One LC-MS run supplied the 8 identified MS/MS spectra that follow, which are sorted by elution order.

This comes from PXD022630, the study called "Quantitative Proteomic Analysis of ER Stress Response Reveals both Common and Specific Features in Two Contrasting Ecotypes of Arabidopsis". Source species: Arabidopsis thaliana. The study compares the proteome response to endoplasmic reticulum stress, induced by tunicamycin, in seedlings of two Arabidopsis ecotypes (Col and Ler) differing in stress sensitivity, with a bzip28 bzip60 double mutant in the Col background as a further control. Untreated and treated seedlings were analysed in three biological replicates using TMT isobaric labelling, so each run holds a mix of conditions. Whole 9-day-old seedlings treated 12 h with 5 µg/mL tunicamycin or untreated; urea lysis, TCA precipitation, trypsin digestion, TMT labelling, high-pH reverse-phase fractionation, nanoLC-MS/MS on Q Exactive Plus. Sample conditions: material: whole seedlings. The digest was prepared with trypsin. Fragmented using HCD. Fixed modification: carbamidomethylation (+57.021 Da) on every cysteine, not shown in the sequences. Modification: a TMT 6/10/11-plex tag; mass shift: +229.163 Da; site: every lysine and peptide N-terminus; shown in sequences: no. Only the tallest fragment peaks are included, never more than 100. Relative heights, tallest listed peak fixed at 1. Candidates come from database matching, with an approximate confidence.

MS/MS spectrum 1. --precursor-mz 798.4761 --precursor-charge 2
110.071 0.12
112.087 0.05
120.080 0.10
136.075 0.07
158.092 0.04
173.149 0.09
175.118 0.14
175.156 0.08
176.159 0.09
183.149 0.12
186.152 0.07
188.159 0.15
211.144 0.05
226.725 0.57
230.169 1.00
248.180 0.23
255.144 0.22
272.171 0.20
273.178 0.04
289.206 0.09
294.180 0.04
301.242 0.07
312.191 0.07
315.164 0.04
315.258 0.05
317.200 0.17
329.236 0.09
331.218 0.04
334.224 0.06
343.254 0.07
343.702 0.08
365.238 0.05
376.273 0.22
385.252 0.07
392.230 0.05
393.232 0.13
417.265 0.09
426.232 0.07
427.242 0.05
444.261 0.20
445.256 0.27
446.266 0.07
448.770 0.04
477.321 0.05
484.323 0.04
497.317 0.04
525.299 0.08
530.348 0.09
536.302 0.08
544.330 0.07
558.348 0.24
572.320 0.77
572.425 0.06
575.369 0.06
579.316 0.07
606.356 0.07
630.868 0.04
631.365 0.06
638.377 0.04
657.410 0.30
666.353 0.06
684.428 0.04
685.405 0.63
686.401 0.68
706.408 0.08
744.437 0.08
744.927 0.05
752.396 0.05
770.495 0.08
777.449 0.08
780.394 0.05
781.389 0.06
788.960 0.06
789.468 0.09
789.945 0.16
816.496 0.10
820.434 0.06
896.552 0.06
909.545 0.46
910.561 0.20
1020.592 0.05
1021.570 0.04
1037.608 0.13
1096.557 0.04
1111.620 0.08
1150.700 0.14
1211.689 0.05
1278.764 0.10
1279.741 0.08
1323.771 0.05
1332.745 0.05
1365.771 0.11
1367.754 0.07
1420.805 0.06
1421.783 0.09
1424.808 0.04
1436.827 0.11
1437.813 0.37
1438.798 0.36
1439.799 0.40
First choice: SQLQPITNVLPR via the M+1 peak - firm
Calculated monoisotopic mass: 1593.9405 Da
Measured neutral mass: 1594.938 Da (M+1 peak)
Identified fragments: immonium R-NH3 at 112.087; y1-NH3+ at 158.092; y1+ at 175.118; cleaved tag at 230.169; y2-NH3+ at 255.144; y2+ at 272.171; y2+ M+1 at 273.178; a1+ at 289.206; internal-PIT-H2O at 294.180; internal-PIT at 312.191; internal-TNV at 315.164; b1+ at 317.200; y3+ at 385.252; a2+ at 417.265; internal-PITN at 426.232; b2-H2O+ at 427.242; b2+ at 445.256; y8-H2O++ at 446.266; y4+ at 484.323; internal-PITNV at 525.299; a3+ at 530.348; b3+ at 558.348; y11-H2O++ at 630.868; y11-NH3++ at 631.365; internal-PITNVL at 638.377; b4+ at 686.401; prec-H2O++ at 788.960; prec-NH3++ at 789.468; b6+ at 896.552; y8+ at 909.545; y8+ M+1 at 910.561; y9-NH3+ at 1020.592; y9+ at 1037.608; b8+ at 1111.620; y10+ at 1150.700; y11+ at 1278.764; b10+ at 1323.771; b11+ at 1420.805

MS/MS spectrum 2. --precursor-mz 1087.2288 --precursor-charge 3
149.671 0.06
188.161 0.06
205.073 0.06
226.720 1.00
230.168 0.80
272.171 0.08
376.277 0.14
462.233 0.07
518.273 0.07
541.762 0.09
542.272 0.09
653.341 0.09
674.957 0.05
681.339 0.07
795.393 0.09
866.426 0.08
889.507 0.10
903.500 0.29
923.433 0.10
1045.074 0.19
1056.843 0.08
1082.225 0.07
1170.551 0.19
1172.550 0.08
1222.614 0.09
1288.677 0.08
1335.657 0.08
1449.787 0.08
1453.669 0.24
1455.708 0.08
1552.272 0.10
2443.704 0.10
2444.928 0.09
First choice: SSGGYNAGLEGLLKPADGVCGCFNK via the M+1 peak - good
Calculated monoisotopic mass: 3257.6782 Da
Measured neutral mass: 3258.665 Da (M+1 peak)
Identified fragments: cleaved tag at 230.168; y1+ at 376.277; b4+ at 518.273; a5+ at 653.341; b5+ at 681.339; b6+ at 795.393; b7+ at 866.426; b14++ at 903.500; b8+ at 923.433; b17++ at 1045.074; y8+ at 1170.551; b11+ at 1222.614; b12+ at 1335.657; y11+ at 1453.669

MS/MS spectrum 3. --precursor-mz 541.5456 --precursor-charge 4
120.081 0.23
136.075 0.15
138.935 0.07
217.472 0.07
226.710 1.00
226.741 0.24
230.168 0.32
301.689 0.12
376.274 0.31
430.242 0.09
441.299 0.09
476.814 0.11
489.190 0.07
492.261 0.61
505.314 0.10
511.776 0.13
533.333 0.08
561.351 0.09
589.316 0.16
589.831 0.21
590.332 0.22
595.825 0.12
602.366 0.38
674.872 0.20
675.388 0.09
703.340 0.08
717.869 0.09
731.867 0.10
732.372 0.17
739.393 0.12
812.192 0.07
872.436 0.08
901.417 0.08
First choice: FDPPEGIVIENVPEK plus a sodium ion in place of a proton (+21.982 Da), site not determined - good
Measured neutral mass: 2162.153 Da
Identified fragments: immonium F at 120.081; cleaved tag at 230.168; y3++ at 301.689; y1+ at 376.274; b2+ at 492.261; y2+ at 505.314; b3+ at 589.316; y8++ at 589.831; y8++ M+1 at 590.332; y3+ at 602.366; y10++ at 674.872; y11++ at 739.393; b6+ at 872.436

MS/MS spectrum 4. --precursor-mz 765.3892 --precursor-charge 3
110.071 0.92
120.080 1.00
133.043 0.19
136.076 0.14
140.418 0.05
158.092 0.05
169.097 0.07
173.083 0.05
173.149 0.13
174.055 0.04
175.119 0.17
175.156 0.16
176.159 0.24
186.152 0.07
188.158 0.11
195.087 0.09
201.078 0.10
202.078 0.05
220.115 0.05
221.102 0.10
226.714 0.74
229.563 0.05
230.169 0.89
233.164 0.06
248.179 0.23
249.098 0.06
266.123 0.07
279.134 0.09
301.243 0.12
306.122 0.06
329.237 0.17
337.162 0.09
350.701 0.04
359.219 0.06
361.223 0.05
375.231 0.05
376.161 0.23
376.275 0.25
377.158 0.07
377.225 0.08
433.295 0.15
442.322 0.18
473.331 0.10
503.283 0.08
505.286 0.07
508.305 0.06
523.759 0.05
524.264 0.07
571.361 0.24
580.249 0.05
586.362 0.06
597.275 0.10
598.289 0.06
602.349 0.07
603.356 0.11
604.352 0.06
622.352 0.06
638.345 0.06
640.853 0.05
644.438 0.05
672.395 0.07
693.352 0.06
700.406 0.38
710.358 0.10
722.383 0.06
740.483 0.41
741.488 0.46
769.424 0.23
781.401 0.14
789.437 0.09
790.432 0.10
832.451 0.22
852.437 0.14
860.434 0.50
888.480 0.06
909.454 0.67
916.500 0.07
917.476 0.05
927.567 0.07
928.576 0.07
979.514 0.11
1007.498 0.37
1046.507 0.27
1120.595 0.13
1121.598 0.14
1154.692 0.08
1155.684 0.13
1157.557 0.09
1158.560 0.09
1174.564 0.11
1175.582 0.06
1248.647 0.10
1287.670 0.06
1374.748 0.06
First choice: VIEECFIQHGAAIGFW(diox)R - good
Calculated monoisotopic mass: 2293.1517 Da
Measured neutral mass: 2293.146 Da
Identified fragments: immonium H at 110.071; immonium F at 120.080; immonium C(cam) at 133.043; y1-NH3+ at 158.092; y1+ at 175.119; internal-HG at 195.087; cleaved tag at 230.169; internal-QH at 266.123; a1+ at 301.243; b1+ at 329.237; internal-HGAA at 337.162; y2-NH3+ at 376.161; y2-NH3+ M+1 at 377.158; b2+ at 442.322; y9++ at 523.759; b3+ at 571.361; y4-NH3+ at 580.249; y4+ at 597.275; y4+ M+1 at 598.289; b9++ at 693.352; b4+ at 700.406; y5+ at 710.358; y6+ at 781.401; a5+ at 832.451; y7+ at 852.437; b5+ at 860.434; y8+ at 909.454; a6+ at 979.514; b6+ at 1007.498; y9+ at 1046.507; b7+ at 1120.595; b7+ M+1 at 1121.598; y10-NH3+ at 1157.557; y10-NH3+ M+1 at 1158.560; y10+ at 1174.564; y10+ M+1 at 1175.582; b8+ at 1248.647; y11+ at 1287.670

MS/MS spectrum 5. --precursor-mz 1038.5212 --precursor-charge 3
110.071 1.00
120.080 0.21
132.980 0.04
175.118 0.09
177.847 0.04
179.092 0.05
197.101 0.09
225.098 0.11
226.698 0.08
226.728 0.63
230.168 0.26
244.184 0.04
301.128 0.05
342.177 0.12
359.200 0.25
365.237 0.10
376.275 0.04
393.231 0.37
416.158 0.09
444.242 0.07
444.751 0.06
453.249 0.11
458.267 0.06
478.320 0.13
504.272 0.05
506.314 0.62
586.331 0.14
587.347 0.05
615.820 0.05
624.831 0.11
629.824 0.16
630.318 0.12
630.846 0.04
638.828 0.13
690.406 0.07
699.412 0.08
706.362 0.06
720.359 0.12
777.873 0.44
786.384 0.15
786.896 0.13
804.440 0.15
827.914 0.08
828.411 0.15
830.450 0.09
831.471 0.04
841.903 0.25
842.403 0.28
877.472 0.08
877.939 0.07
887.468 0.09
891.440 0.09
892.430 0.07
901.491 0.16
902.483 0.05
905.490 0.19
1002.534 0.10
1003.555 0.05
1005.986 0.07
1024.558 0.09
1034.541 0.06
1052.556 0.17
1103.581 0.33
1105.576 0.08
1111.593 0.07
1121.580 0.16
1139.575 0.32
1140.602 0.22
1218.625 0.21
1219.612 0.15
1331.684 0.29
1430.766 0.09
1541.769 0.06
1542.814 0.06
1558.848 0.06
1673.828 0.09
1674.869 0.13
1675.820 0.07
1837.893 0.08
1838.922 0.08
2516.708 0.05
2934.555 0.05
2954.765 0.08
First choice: YIPSNTFSHYDQVLDTTAMLGAVPSR via the M+1 peak - firm
Calculated monoisotopic mass: 3111.5538 Da
Measured neutral mass: 3112.542 Da (M+1 peak)
Identified fragments: immonium H at 110.071; immonium F at 120.080; y1+ at 175.118; internal-SH-CO at 197.101; internal-SH at 225.098; cleaved tag at 230.168; internal-HY at 301.128; y3-NH3+ at 342.177; y3+ at 359.200; a1+ at 365.237; b1+ at 393.231; internal-HYD at 416.158; y4+ at 458.267; a2+ at 478.320; b2+ at 506.314; y6+ at 586.331; b9-H2O++ at 629.824; b9-NH3++ at 630.318; b9++ at 638.828; b4+ at 690.406; y7+ at 699.412; b10++ at 720.359; b11++ at 777.873; b5+ at 804.440; y16-H2O++ at 828.411; y8+ at 830.450; b12++ at 841.903; b12++ M+1 at 842.403; b6-H2O+ at 887.468; b13++ at 891.440; y9+ at 901.491; y9+ M+1 at 902.483; b6+ at 905.490; y10+ at 1002.534; a7+ at 1024.558; b7-H2O+ at 1034.541; b7+ at 1052.556; y11+ at 1103.581; a8+ at 1111.593; b8-H2O+ at 1121.580; b8+ at 1139.575; y12+ at 1218.625; y12+ M+1 at 1219.612; y13+ at 1331.684; y14+ at 1430.766; y15-NH3+ at 1541.769; y15+ at 1558.848; y16+ at 1673.828

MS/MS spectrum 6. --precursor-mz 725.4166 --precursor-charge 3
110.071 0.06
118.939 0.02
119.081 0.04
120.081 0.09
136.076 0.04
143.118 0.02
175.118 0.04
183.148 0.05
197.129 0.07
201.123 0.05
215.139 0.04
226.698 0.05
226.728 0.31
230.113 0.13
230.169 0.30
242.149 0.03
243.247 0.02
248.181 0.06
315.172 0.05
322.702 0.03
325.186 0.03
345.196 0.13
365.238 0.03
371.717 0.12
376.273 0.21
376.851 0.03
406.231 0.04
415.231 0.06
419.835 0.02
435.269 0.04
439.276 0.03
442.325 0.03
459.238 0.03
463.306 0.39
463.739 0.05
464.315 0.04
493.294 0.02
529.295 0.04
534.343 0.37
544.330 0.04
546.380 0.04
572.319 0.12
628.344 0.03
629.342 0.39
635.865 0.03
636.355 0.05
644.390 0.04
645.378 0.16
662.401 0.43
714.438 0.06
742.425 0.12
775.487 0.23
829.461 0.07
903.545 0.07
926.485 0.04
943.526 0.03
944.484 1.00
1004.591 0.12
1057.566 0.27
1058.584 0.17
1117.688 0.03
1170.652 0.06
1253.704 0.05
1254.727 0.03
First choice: N(deam)GGLGLSDIITQIQASK - firm
Calculated monoisotopic mass: 2173.2360 Da
Measured neutral mass: 2173.228 Da
Identified fragments: internal-IT-H2O at 197.129; internal-LS at 201.123; internal-IT at 215.139; internal-TQ at 230.113; cleaved tag at 230.169; internal-QI at 242.149; y4-H2O++ at 322.702; b1+ at 345.196; y1+ at 376.273; b3+ at 459.238; y2+ at 463.306; y2+ M+1 at 464.315; y3+ at 534.343; a4+ at 544.330; b4+ at 572.319; b5+ at 629.342; y4-H2O+ at 644.390; y4-NH3+ at 645.378; y4+ at 662.401; a6+ at 714.438; b6+ at 742.425; y5+ at 775.487; b7+ at 829.461; y6+ at 903.545; b8-H2O+ at 926.485; b8+ at 944.484; y7+ at 1004.591; b9+ at 1057.566; b9+ M+1 at 1058.584; b10+ at 1170.652

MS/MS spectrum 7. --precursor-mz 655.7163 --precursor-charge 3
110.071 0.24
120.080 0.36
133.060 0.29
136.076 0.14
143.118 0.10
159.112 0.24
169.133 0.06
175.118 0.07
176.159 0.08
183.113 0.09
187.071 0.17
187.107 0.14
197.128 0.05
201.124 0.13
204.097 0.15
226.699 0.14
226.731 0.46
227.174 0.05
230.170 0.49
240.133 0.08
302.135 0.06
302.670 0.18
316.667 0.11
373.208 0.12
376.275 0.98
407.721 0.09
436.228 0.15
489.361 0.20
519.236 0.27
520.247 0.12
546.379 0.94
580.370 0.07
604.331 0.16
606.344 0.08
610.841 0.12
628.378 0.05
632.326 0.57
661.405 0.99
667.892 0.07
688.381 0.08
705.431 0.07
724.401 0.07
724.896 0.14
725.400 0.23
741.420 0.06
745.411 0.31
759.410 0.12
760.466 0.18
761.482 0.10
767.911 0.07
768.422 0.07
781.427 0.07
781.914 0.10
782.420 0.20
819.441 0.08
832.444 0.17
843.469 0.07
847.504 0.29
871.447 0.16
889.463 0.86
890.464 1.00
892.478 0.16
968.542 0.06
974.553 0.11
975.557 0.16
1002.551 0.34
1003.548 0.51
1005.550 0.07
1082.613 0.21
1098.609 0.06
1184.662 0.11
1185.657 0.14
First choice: ECILSGLLSVDGLK via the M+3 peak - firm
Calculated monoisotopic mass: 1961.1273 Da
Measured neutral mass: 1964.127 Da (M+3 peak)
Identified fragments: internal-SV-CO at 159.112; internal-LS-H2O at 183.113; internal-SV at 187.107; internal-LS at 201.124; internal-IL at 227.174; cleaved tag at 230.170; internal-SVD at 302.135; y1+ at 376.275; y2+ at 489.361; b2+ at 519.236; b2+ M+1 at 520.247; y3+ at 546.379; a3+ at 604.331; b3+ at 632.326; y4+ at 661.405; b4+ at 745.411; y5+ at 760.466; y5+ M+1 at 761.482; b5+ at 832.444; y6+ at 847.504; b6-H2O+ at 871.447; b6+ at 889.463; b6+ M+1 at 890.464; a7+ at 974.553; a7+ M+1 at 975.557; b7+ at 1002.551; b7+ M+1 at 1003.548; b9-H2O+ at 1184.662; b9-H2O+ M+1 at 1185.657

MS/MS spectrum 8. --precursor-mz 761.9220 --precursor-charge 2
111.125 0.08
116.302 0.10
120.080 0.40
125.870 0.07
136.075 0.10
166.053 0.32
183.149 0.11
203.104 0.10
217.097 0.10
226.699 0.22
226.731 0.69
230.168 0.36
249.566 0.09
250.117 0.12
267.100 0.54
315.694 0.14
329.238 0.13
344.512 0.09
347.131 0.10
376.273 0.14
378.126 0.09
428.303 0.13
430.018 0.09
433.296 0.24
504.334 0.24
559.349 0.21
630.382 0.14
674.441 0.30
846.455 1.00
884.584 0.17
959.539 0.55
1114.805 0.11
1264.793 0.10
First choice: VVMATDLLALTM(ox) - firm
Calculated monoisotopic mass: 1521.8349 Da
Measured neutral mass: 1521.829 Da
Identified fragments: y1+ at 166.053; y2-CH4SO+ at 203.104; cleaved tag at 230.168; y2+ at 267.100; b1+ at 329.238; b2+ at 428.303; b3+ at 559.349; b4+ at 630.382; b6+ at 846.455; b7+ at 959.539